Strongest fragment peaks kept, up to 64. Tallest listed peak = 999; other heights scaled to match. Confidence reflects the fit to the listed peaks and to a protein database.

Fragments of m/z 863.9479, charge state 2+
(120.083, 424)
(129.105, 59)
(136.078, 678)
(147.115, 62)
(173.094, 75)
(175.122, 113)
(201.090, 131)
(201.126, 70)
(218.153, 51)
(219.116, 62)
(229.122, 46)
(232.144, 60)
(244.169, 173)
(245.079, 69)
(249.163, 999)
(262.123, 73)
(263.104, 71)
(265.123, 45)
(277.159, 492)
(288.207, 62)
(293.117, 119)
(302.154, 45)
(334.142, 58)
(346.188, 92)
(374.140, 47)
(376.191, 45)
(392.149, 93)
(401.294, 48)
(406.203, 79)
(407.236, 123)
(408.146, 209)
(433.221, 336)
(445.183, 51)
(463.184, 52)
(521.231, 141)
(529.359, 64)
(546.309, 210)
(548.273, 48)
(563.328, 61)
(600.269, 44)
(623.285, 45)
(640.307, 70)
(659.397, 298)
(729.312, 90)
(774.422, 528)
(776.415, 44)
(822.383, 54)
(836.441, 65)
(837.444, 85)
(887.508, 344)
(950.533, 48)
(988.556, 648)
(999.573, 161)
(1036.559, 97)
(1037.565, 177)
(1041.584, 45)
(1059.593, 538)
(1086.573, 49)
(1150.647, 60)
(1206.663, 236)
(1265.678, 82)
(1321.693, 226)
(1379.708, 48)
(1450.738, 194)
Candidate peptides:
1. LYEDFATIDLLSNGR, 99%
Modified residues: none | Formula: C77H119N19O26 | Error: +13.8 ppm | Intensity explained: 77% | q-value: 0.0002 | Precursor neutral mass: 1725.881 Da | Order not fixed by the main ion series: L1-Y2
Assignments: 120.083 is F immonium | 136.078 is Y immonium | 173.094 is int. AT | 175.122 is y1 | 201.126 is int. LS | 219.116 is int. FA | 229.122 is int. ID | 232.144 is y2 | 245.079 is int. ED | 249.163 is a2 | 263.104 is int. DF | 265.123 is int. YE-CO | 277.159 is b2 | 293.117 is int. YE | 334.142 is int. DFA | 346.188 is y3 | 374.140 is int. EDF-H2O | 392.149 is int. EDF | 406.203 is b3 | 408.146 is int. YED | 433.221 is y4 | 521.231 is b4 | 546.309 is y5 | 659.397 is y6 | 774.422 is y7 | 822.383 is b7-H2O | 887.508 is y8 | 988.556 is y9 | 1041.584 is y10-H2O | 1059.593 is y10 | 1206.663 is y11 | 1321.693 is y12 | 1450.738 is y13

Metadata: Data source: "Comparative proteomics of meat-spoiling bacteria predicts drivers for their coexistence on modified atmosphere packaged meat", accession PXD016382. Sample conditions: material: bacterial cells; medium: meat simulation medium; time: exponential growth phase. Digested with trypsin. The mass spectrometer used was Q Exactive HF-X, with HCD as the fragmentation method.